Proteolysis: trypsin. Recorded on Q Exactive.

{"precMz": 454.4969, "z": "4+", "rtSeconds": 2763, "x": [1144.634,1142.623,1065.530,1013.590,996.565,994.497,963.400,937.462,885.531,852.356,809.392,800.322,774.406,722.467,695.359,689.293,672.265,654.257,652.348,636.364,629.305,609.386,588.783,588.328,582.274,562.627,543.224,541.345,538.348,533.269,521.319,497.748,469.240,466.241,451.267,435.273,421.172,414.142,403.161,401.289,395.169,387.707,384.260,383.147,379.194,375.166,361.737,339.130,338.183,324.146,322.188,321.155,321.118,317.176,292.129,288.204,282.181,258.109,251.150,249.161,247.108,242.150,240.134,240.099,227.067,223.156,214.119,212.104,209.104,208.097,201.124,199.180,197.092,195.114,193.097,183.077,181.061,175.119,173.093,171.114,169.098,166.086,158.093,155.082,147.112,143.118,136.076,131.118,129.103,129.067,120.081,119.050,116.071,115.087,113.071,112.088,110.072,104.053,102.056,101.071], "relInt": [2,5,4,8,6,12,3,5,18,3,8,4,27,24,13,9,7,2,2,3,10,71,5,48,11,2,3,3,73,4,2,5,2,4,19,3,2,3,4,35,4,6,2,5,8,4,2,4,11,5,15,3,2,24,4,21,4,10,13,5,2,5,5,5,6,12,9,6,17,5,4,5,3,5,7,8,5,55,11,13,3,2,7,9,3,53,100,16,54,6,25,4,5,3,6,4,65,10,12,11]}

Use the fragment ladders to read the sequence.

The 4+ precursor at m/z 454.4969 corresponds to a neutral mass of 1813.958 Da.

Reading from the C-terminal end, the y series starts at water plus a proton (19.018):
y1 175.119: +156.101 = R
y2 288.204: +113.085 = L/I
y3 401.289: +113.085 = L/I
y4 538.348: +137.059 = H
y5 609.386: +71.038 = A
y6 722.467: +113.081 = L/I
y7 885.531: +163.064 = Y
y8 1013.590: +128.059 = Q
y9 1142.623: +129.033 = E
Whole peptide (MH+) minus the last y ion: 672.34 = residues left unassigned

Reading, N- to C-terminus: [gap 672.34]EQYLAHLLR (unresolved stretches are given as masses). Read L as L or I.

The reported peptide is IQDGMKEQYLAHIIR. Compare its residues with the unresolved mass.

The gap of 672.34 is IQDGMK, calculated 672.326.
Its calculated mass is 1813.951 Da, and the precursor gives 1813.958.

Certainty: high
Peaks accounted for: 101.071 -> imm Q; 102.056 -> imm E; 104.053 -> imm M; 110.072 -> imm H; 112.088 -> imm R-NH3; 136.076 -> imm Y; 158.093 -> y1-NH3+; 175.119 -> y1+; 209.104 -> internal AH; 223.156 -> internal HI-CO; 240.099 -> internal EQ-H2O; 242.150 -> b2+; 251.150 -> internal HI; 258.109 -> internal EQ; 288.204 -> y2+; 292.129 -> internal QY; 322.188 -> internal LAH; 361.737 -> y6++; 384.260 -> y3-NH3+; 401.289 -> y3+; 403.161 -> internal EQY-H2O; 421.172 -> internal EQY; 435.273 -> internal LAHI; 521.319 -> y4-NH3+; 538.348 -> y4+; 609.386 -> y5+; 722.467 -> y6+; 885.531 -> y7+; 996.565 -> y8-NH3+; 1013.590 -> y8+; 1142.623 -> y9+